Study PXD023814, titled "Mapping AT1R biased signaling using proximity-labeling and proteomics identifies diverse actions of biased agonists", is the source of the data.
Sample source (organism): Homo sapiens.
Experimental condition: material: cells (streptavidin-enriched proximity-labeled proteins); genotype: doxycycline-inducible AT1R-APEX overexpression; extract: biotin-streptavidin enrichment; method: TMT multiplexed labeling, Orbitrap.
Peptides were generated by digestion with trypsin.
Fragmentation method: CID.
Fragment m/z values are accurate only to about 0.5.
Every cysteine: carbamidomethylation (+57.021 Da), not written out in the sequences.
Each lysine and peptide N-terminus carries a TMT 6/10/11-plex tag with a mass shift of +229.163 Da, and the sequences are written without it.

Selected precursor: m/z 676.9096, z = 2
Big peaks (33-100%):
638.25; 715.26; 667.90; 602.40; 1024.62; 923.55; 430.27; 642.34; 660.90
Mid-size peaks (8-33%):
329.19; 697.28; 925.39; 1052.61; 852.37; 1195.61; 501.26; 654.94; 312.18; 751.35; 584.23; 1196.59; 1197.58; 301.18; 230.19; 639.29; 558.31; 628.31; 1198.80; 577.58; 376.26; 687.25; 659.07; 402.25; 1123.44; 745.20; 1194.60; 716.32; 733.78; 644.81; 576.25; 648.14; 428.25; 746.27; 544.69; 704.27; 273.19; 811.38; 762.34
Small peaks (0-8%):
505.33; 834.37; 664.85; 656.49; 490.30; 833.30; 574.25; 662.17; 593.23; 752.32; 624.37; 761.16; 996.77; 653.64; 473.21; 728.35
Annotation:
329.19 y(3) +PGR
428.25 y(4) +V
638.25 y(6) +PL
751.35 y(7) +I
376.26 y(7) 2+
852.37 y(8) +T
923.55 y(9) +A
1052.61 y(10) +E
301.18 b(1) +A
430.27 b(2) +E
501.26 b(3) +A
602.40 b(4) +T
715.26 b(5) +I
925.39 b(7) +PL
1024.62 b(8) +V
312.18 y(3)-NH3
834.37 y(8)-H2O
584.23 b(4)-H2O
273.19 a(1)
402.25 a(2)
473.21 a(3)
574.25 a(4)
667.90 precursor-H2O 2+
639.29 y(6) isotope
716.32 b(5) isotope
752.32 y(7) isotope
Top candidate: AEATIPLVPGR (0.99)
Mods: only the fixed ones; Molecular formula: C58[13C]4H106N15[15N]O17; Calculated mass: 1351.8026 Da; Cleavages seen: 7 of 10; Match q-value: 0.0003; Species: Homo sapiens